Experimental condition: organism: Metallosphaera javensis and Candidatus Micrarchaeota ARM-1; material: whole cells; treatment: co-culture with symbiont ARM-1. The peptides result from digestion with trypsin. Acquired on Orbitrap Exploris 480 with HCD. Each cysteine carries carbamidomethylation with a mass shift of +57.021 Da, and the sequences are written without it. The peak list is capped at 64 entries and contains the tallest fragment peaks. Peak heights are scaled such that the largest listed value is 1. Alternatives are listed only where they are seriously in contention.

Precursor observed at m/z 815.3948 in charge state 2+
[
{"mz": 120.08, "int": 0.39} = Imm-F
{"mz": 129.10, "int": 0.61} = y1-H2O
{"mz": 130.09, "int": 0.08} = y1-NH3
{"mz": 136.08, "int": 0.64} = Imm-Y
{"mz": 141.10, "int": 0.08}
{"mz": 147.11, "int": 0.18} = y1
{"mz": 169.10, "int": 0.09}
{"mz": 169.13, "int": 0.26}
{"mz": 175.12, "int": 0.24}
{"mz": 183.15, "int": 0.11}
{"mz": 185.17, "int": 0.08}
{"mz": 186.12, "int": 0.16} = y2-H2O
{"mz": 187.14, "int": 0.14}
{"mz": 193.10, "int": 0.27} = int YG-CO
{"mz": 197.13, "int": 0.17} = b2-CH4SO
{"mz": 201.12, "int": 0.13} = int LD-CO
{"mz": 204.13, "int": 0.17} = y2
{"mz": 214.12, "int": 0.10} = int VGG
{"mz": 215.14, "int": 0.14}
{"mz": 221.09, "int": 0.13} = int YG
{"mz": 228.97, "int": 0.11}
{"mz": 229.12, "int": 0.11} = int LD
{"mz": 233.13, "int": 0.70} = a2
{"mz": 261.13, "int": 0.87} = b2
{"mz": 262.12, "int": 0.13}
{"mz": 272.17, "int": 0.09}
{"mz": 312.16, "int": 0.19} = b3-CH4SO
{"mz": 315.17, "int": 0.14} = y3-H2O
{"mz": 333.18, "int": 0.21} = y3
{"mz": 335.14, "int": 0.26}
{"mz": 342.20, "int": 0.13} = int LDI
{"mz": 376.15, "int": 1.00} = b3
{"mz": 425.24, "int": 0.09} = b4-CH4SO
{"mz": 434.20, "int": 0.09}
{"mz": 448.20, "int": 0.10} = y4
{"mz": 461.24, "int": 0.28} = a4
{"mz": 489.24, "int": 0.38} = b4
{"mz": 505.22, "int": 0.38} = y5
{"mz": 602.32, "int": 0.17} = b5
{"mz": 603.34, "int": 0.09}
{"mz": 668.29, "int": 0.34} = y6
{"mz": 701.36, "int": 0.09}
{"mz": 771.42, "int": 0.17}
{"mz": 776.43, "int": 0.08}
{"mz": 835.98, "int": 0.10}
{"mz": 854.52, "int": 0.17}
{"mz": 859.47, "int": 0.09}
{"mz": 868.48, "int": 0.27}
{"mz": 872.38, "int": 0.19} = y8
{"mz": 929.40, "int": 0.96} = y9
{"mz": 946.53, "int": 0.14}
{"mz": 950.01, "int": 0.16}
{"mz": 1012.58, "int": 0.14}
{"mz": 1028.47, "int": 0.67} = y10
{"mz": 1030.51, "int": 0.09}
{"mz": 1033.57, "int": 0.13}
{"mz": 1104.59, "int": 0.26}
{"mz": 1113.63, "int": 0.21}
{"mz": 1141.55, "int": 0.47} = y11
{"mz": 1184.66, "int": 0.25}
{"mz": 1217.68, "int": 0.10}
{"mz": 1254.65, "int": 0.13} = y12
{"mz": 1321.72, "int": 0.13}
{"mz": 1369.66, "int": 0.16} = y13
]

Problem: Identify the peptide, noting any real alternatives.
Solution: {"M(+15.99)LDILVGGFYGDEGK": 0.99}

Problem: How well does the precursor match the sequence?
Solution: Theoretical m/z = 815.3951, thus error = -0.3 ppm.

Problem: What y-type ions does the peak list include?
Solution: y1, y2, y3, y4, y5, y6, y8, y9, y10, y11, y12 and y13.

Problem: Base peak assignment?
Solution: Peak m/z 376.15 -> b3: the first 3 residues (MLD), charge 1+.

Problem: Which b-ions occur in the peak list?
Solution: b2, b3, b4 and b5.